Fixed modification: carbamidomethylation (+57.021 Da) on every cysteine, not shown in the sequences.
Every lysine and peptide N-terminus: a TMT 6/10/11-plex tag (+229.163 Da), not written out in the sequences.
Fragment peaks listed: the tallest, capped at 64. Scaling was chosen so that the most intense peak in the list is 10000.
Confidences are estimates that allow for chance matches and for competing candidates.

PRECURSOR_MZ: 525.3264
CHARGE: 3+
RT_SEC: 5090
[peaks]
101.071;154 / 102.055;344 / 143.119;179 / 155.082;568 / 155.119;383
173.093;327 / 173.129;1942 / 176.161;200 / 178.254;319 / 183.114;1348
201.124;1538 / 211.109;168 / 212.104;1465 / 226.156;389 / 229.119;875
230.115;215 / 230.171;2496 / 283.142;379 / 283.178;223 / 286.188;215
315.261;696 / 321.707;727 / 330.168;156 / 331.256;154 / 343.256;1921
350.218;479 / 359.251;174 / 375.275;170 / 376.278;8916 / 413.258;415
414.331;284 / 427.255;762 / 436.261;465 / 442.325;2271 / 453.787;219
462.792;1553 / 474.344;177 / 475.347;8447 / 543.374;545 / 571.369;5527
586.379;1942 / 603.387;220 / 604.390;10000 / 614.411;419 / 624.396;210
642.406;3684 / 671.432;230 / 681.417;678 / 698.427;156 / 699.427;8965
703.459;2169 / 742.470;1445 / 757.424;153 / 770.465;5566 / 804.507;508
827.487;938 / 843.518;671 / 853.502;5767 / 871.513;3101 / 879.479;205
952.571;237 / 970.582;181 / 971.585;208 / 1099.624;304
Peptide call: LVEAGATVEVK
Match confidence: 0.99
Mass error: +5.2 ppm | Matched intensity: 90% | Bond coverage: 10 of 10 | Measured neutral mass: 1572.957 Da | Residues the ladder does not order: none
What each peak is:
mz,ion
102.055,Imm-E
155.082,internal-AT-H2O
173.093,internal-AT
173.129,internal-TV-CO
183.114,internal-TV-H2O
201.124,internal-TV
211.109,internal-VE-H2O
212.104,internal-GAT-H2O
229.119,internal-VE
230.115,internal-GAT
230.171,cleaved tag
315.261,a1
330.168,internal-TVE
343.256,b1
359.251,y1-NH3
376.278,y1
414.331,a2
442.325,b2
475.347,y2
543.374,a3
571.369,b3
586.379,y3-H2O
604.390,y3
614.411,a4
624.396,b4-H2O
642.406,b4
671.432,a5
681.417,b5-H2O
699.427,b5
703.459,y4
742.470,a6
770.465,b6
804.507,y5
843.518,a7
853.502,b7-H2O
871.513,b7
952.571,b8-H2O
970.582,b8
971.585,b8 M+1
1099.624,b9

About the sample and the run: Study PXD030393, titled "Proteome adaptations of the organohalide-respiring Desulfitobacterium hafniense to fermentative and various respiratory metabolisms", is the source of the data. Sample organism: Desulfitobacterium hafniense DCB-2. The digestion used trypsin. Setup: Orbitrap Fusion Lumos, HCD.